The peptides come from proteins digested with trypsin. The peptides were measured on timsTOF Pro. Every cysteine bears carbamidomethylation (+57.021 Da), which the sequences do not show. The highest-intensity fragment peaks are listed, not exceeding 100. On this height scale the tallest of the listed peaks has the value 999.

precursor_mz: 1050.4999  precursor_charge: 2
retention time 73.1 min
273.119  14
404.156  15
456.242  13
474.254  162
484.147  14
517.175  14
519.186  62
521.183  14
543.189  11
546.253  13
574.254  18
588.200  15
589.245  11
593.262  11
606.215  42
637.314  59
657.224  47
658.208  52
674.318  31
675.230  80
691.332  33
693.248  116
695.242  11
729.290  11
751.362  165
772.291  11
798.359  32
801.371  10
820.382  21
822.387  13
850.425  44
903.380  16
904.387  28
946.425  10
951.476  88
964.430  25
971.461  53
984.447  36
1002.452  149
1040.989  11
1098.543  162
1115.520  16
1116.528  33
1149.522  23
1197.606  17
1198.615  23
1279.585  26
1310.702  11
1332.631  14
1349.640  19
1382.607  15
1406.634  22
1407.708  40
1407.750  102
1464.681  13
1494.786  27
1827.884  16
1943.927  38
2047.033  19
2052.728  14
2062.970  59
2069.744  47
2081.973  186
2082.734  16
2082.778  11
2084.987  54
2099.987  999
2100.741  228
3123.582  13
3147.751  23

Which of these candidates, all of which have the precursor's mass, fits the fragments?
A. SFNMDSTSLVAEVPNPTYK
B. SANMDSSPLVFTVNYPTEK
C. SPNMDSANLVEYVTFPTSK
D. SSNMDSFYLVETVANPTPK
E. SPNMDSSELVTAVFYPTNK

Answer: B

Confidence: 0.99
What each peak is: 273.119 (b3), 404.156 (b4), 456.242 (y4-H2O), 474.254 (y4), 519.186 (b5), 588.200 (b6-H2O), 606.215 (b6), 637.314 (y5), 675.230 (b7-H2O), 693.248 (b7), 751.362 (y6), 772.291 (b8-H2O), 850.425 (y7), 903.380 (b9), 951.476 (y8), 971.461 (y17²⁺), 984.447 (b10-H2O), 1002.452 (b10), 1098.543 (y9), 1149.522 (b11), 1197.606 (y10), 1198.615 (y10 iso1), 1310.702 (y11), 1332.631 (b13-NH3), 1349.640 (b13), 1407.750 (y12), 1494.786 (y13), 1827.884 (y16), 2099.987 (precursor)